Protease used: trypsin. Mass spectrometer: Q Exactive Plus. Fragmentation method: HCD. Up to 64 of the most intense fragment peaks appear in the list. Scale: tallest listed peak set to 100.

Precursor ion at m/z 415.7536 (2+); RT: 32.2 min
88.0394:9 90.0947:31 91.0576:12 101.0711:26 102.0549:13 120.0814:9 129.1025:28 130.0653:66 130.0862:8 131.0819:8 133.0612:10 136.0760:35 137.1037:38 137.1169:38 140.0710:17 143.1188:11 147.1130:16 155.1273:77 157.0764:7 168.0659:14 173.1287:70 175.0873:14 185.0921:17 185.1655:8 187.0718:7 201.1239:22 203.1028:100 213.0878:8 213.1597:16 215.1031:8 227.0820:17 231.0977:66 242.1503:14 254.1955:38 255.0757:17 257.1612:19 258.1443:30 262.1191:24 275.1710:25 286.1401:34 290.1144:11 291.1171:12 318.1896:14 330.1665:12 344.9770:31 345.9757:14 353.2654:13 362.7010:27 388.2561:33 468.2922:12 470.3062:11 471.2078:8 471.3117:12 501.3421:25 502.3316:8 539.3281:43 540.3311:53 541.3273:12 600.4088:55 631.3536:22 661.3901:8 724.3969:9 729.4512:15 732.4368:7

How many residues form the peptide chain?
7 residues long.

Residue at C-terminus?
K = lysine.

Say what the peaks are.
y1 +K (147.1130); y2 +Q (275.1710); y3 +L (388.2561); y4 +L (501.3421); y5 +V (600.4088); y6 +E (729.4512); b2 +TE (231.0977); b3 +V (330.1665); y1-H2O (129.1025); y1-NH3 (130.0862); y2-H2O (257.1612); y2-NH3 (258.1443); b2-H2O (213.0878); a2 (203.1028); imm(Q) (101.0711); imm(E) (102.0549)

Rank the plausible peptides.
1. TEVLLQK 99%